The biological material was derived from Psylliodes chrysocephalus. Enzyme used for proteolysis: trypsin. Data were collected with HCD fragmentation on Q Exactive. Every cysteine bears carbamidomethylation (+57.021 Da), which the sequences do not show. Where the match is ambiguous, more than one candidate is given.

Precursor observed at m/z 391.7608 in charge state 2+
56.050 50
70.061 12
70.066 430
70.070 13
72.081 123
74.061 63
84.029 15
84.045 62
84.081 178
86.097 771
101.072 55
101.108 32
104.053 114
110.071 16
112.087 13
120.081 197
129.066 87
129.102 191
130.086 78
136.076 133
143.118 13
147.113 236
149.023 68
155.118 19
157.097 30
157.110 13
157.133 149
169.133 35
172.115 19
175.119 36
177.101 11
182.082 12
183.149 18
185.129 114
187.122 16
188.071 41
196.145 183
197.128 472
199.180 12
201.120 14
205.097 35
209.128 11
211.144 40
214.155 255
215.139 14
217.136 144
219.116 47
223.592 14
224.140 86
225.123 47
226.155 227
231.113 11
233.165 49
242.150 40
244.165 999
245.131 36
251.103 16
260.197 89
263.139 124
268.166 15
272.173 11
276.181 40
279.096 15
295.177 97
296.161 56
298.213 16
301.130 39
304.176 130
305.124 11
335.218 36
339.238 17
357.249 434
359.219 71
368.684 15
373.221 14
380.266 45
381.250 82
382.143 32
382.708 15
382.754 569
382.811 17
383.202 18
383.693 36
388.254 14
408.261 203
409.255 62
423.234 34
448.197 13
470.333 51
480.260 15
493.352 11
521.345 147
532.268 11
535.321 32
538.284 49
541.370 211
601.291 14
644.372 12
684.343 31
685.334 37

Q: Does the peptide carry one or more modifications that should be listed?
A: No reportable modification.

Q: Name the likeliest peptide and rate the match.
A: QIAILPK
Probability correct: 98%
Runners-up: n/a

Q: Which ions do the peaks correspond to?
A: imm(P) = 70.066 | imm(Q-NH3) = 84.045 | imm(K-NH3) = 84.081 | imm(L/I) = 86.097 | a1 = 101.072 | imm(K) = 101.108 | y1-H2O = 129.102 | y1-NH3 = 130.086 | y1 = 147.113 | internal IA-CO = 157.133 | internal LP-CO = 183.149 | internal IA = 185.129 | internal LP = 211.144 | a2 = 214.155 | b2-H2O = 224.140 | b2-NH3 = 225.123 | y2-H2O = 226.155 | b2 = 242.150 | y2 = 244.165 | b3-H2O = 295.177 | b3-NH3 = 296.161 | internal IAI = 298.213 | y3-H2O = 339.238 | y3 = 357.249 | precursor-H2O 2+ = 382.754 | b4-H2O = 408.261 | y4 = 470.333 | b5-H2O = 521.345 | y5 = 541.370

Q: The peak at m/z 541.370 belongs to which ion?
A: Peak m/z 541.370 -> y5: the last 5 residues (AILPK), charge 1+.

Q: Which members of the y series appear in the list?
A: y1, y2, y3, y4 and y5.

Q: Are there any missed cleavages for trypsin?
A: Zero.